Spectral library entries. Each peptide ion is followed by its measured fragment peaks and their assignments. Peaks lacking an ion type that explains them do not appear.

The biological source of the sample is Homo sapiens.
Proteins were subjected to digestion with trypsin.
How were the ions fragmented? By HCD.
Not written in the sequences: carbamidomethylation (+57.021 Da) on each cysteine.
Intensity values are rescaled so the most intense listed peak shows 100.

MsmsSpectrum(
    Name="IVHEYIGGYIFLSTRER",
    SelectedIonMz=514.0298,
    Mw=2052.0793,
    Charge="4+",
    mz=[110.072,120.081,136.076,175.119,233.165,237.135,261.160,267.109,278.114,324.676,350.220,366.179,381.218,412.162,430.173,454.752,479.263,511.295,529.242,543.255,592.827,614.330,621.337,631.318,642.327,648.344,649.848,706.390,744.402,755.410,869.453,891.470,908.497,1032.518],
    intensity=[12,15,69,17,16,7,8,16,14,6,18,9,19,10,8,100,34,70,7,5,18,14,26,21,38,8,99,7,14,6,12,16,5,5],
    label=["immonium H","immonium F","immonium Y","y1","int. IF-CO","int. VH","int. IF","int. HE","int. GGY","y5^2","b3","int. VHE","y6^2","int. HEY-H2O","int. HEY","y7^2","b4","y8^2","int. VHEY","int. HEYI","y9^2","a5","y10^2","y5-NH3","b5","y5","y11^2","y12^2","y6-NH3","b6","b8","y7-NH3","y7","b9"]
)
Match probability: 99%

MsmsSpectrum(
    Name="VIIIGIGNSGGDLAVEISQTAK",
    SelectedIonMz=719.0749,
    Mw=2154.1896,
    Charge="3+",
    mz=[143.119,147.114,171.114,185.166,199.182,201.124,213.161,218.151,227.177,229.119,284.199,319.199,326.246,430.234,439.330,447.259,468.360,496.352,534.291,609.437,647.376,758.409,776.419,875.487,946.525,1059.608,1096.605],
    intensity=[8,7,8,30,7,10,63,9,6,13,7,21,49,6,10,15,6,34,56,21,61,12,100,77,49,7,27],
    label=["int. IG-CO","y1","int. IG","a2","int. II-CO","y2-NH3","b2","y2","int. II","int. DL","int. IIG","y3","b3","y4-NH3","b4","y4","a5","b5","y5","b6","y6","y7-H2O","y7","y8","y9","y10","b12"]
)
Match probability: 99%

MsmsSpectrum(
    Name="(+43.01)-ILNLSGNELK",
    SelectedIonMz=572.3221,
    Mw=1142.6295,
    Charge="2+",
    mz=[129.102,130.086,147.113,157.097,200.139,228.134,242.186,244.093,259.103,260.197,270.181,301.114,341.219,371.229,384.224,388.146,389.239,503.281,560.304,647.336,760.419,857.437,874.463,970.528,987.547],
    intensity=[100,6,11,32,10,17,3,4,3,9,11,4,6,5,3,10,3,4,12,21,11,6,12,4,6],
    label=["a1","y1-NH3","y1","b1","int. LN-CO","int. LN","a2","int. NE","int. SGN","y2","b2","int. GNE","int. LNL","y3-H2O","b3","int. SGNE","y3","y4","y5","y6","y7","y8-NH3","y8","y9-NH3","y9"]
)
Match probability: 99%